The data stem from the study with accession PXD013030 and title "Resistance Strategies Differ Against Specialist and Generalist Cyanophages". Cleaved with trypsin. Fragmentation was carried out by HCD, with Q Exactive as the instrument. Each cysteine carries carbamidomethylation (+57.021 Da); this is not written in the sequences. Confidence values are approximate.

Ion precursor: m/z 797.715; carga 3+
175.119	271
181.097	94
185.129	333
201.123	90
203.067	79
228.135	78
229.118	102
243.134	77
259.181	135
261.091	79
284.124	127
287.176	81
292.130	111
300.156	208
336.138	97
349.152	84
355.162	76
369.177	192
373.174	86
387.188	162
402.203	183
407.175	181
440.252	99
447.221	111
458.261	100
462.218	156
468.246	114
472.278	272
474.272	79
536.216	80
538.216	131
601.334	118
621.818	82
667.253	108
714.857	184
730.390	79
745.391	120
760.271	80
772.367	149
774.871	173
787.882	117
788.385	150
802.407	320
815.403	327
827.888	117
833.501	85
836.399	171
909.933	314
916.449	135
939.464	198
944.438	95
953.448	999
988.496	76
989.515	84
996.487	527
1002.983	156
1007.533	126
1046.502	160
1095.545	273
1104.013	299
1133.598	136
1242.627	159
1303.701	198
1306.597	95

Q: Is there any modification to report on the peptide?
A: Negative.

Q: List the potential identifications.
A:
  ALDSVSFQDWFVGHGGSPESIR 90%

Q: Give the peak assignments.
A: [(175.12, "y1"), (185.13, "b2"), (201.12, "int. SI"), (203.07, "int. DS"), (229.12, "int. LD"), (300.16, "b3"), (369.18, "b4-H2O"), (387.19, "b4"), (468.25, "b5-H2O"), (601.33, "y5"), (621.82, "y12++"), (714.86, "y13++"), (745.39, "y7"), (772.37, "y14++"), (802.41, "y8"), (827.89, "y15-NH3++"), (836.40, "y15++"), (909.93, "y16++"), (939.46, "y9"), (944.44, "b18++"), (953.45, "y17++"), (996.49, "y10"), (1002.98, "y18++"), (1046.50, "y19++"), (1104.01, "y20++"), (1242.63, "y12")]

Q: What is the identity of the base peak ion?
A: m/z 953.448 is y17++: the last 17 residues (SFQDWFVGHGGSPESIR), charge 2+.

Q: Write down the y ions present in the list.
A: y1, y5, y7, y8, y9, y10, y12, y13, y14, y15, y16, y17, y18, y19 and y20.

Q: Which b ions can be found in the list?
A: b2, b3, b4 and b18.